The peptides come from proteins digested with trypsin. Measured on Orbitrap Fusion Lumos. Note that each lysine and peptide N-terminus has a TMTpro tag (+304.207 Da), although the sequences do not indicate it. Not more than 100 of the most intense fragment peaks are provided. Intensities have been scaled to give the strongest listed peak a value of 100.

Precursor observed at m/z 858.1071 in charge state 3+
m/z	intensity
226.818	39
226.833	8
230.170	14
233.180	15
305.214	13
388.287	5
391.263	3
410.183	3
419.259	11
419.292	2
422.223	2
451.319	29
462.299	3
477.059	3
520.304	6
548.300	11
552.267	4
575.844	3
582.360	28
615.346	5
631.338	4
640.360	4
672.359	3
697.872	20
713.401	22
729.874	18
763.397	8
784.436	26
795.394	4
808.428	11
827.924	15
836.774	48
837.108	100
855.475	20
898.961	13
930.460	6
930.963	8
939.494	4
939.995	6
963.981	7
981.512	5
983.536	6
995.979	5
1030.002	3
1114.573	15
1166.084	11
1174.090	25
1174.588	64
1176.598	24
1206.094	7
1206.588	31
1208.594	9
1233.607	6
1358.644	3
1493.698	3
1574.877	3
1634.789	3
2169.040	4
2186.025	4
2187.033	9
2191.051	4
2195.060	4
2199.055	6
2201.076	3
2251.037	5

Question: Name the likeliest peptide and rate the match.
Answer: NEM[Oxidation]SKEDMQAAMMK
Probability: 99%

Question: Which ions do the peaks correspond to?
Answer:
305.214  intact tag
391.263  a1
419.259  b1
451.319  y1
520.304  a2
548.300  b2
582.360  y2
631.338  b3-CH4SO
672.359  b6²⁺
713.401  y3
729.874  b7²⁺
784.436  y4
795.394  b8²⁺
836.774  p-CH4SO³⁺
837.108  p-CH4SO³⁺ M+1
855.475  y5
930.460  b11²⁺
930.963  b11²⁺ M+1
939.494  y11²⁺
939.995  y11²⁺ M+1
983.536  y6
995.979  b12²⁺
1114.573  y7
1358.644  y9

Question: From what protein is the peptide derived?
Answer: Peptidyl-prolyl cis-trans isomerase (fkpA, Q6MK44), residues 69 to 82.

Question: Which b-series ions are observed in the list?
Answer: b1, b2, b6, b7, b8, b11 and b12.

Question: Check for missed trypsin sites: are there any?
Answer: 1: after K5.